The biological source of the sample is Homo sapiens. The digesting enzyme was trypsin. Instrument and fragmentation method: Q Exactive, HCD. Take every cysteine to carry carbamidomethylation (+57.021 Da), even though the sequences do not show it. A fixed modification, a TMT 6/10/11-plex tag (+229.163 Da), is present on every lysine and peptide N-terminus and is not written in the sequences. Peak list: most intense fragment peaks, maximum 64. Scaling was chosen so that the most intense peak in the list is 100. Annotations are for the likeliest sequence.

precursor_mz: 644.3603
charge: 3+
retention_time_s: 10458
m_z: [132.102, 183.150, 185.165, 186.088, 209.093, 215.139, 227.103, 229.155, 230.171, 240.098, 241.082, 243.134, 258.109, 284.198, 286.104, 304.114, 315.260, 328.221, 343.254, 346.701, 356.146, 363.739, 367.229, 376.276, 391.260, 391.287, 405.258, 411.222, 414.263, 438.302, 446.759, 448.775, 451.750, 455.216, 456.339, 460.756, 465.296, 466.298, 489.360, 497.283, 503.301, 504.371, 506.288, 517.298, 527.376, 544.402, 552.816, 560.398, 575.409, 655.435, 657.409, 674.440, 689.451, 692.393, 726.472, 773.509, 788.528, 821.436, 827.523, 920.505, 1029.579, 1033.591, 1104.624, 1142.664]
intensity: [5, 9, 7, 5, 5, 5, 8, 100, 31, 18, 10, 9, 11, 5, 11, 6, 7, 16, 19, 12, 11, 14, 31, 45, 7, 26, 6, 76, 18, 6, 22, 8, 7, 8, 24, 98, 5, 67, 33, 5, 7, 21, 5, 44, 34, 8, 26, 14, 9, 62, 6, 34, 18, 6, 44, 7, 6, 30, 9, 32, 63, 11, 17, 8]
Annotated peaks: y1 = 132.102 | y2 = 229.155 | b1 = 367.229 | b2 = 466.298 | b4 = 692.393 | b4++ = 346.701 | b5 = 821.436 | b5++ = 411.222 | b6 = 920.505 | b6++ = 460.756 | b7 = 1033.591 | b7++ = 517.298 | b8 = 1104.624 | b8++ = 552.816 | b6-H2O++ = 451.750 | a2 = 438.302 | int PE-H2O = 209.093 | int LE-CO = 215.139 | int PE = 227.103 | int EQ-H2O = 240.098 | int LE = 243.134 | int EQ = 258.109 | int VLA = 284.198 | int PEE = 356.146 | int VPEE = 455.216 | tag ion = 230.171
Top hit: HVPEEVLAVLEQEPI [secure]
Modifications: only the fixed ones
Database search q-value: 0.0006
Specificity: one end was not made by the enzyme
Order taken from the database: P3-E4, V9-E13